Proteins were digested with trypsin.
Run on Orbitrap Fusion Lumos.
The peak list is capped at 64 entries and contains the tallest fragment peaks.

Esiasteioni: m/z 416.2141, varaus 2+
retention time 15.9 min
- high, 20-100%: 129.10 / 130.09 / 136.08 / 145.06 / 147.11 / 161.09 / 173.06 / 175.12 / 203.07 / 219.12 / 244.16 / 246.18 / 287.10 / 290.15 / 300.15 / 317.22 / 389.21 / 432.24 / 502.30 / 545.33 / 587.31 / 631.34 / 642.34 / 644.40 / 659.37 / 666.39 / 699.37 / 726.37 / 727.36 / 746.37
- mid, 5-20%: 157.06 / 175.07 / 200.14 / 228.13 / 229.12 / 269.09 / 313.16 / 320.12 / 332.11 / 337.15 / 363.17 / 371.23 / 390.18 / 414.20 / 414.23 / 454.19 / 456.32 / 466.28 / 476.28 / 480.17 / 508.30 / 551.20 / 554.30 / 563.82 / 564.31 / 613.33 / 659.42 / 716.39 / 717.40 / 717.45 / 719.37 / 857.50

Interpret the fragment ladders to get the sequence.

The precursor, m/z 416.2141 with charge state 2+, has neutral mass 830.414 Da.

The y series goes from the C-terminus, and its starting value is water plus a proton (19.018):
y1 147.11: +128.09 = K
y2 246.18: +99.07 = V
y3 317.22: +71.04 = A
y4 432.24: +115.02 = D
y5 545.33: +113.09 = L/I
y6 659.37: +114.04 = N
y7 716.39: +57.02 = G
Interval from the last y ion to the full peptide (MH+): 115.03 = D

Take a proton (1.007) as the start and read the b series from the N-terminus:
b2 173.06: +172.05 = perhaps D + G (order unknown)
b3 287.10: +114.04 = N

matched_peptide = DGNLDAVK; calculated_mass = 830.413 Da. The steps do not tell L from I, so the letters chosen there are not shown by the ladders.

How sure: near certain
Assigned peaks:
y4: 432.24
y5: 545.33
y1: 147.11
y3: 317.22
y1-H2O: 129.10
y2: 246.18
y1-NH3: 130.09
y6: 659.37
a2: 145.06
b2: 173.06
int(LDA): 300.15
b3: 287.10
y6-NH3: 642.34
y7-NH3: 699.37
b3-H2O: 269.09
int(NL-CO): 200.14
int(NL): 228.13
int(LD): 229.12
int(NLDA): 414.20
y7: 716.39
y4-H2O: 414.23